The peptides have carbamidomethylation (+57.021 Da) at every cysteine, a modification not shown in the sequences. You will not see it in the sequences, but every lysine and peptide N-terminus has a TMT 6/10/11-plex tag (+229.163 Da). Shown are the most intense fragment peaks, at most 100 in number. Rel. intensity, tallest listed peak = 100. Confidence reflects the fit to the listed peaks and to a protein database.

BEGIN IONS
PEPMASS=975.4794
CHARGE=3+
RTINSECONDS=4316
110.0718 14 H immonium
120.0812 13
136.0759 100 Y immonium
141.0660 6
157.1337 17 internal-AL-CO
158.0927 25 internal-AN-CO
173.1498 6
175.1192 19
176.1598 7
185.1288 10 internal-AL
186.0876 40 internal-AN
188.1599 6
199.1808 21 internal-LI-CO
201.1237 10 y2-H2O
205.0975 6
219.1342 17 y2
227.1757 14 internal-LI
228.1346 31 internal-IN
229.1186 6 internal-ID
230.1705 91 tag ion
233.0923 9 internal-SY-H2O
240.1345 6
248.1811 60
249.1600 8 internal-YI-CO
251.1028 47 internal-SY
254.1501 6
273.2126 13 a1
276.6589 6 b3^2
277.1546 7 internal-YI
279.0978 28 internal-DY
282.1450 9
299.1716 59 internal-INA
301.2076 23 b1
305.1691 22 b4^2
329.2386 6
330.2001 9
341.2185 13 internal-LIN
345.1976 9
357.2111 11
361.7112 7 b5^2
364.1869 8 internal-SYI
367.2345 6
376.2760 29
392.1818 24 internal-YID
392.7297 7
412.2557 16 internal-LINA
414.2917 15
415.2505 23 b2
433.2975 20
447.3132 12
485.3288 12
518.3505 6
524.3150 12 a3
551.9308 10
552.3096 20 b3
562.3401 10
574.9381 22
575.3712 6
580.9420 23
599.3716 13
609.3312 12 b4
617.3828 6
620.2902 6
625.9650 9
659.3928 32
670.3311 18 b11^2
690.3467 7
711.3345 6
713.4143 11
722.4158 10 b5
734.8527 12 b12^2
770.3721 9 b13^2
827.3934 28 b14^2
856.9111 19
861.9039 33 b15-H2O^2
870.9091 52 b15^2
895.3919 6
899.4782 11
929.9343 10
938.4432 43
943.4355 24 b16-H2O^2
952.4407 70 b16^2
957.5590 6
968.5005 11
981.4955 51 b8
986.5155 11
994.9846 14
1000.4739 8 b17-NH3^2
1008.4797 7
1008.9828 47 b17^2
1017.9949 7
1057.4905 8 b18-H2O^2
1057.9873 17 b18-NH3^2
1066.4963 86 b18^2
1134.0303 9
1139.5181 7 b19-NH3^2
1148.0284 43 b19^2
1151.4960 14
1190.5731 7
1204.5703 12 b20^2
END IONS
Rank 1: ANHGLSGDSRDEANSYIDYLINALS, 99%
PTMs: only the fixed ones
Formula: C122[13C]4H195N34[15N]O45
Theoretical neutral mass: 2923.4151 Da
Error: +0.4 ppm
Backbone bonds with an ion: 17 of 24
Neutral mass: 2923.416 Da
Residues the ladder does not order: S6-D8, S9-D11, I21-A23, L24-S25

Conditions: The specimen is from Synechococcus elongatus PCC 7942 = FACHB-805. Protein pellets digested with trypsin in ammonium bicarbonate/trifluoroethanol after TCEP/iodoacetamide; C18 StageTip cleanup; TMT labelling, pooled, SepPak cleanup; nanoLC C18 125 min gradient; Q Exactive HF-X, top-10 HCD. The sample: strain: PCC 7942. Protease for the digest: trypsin.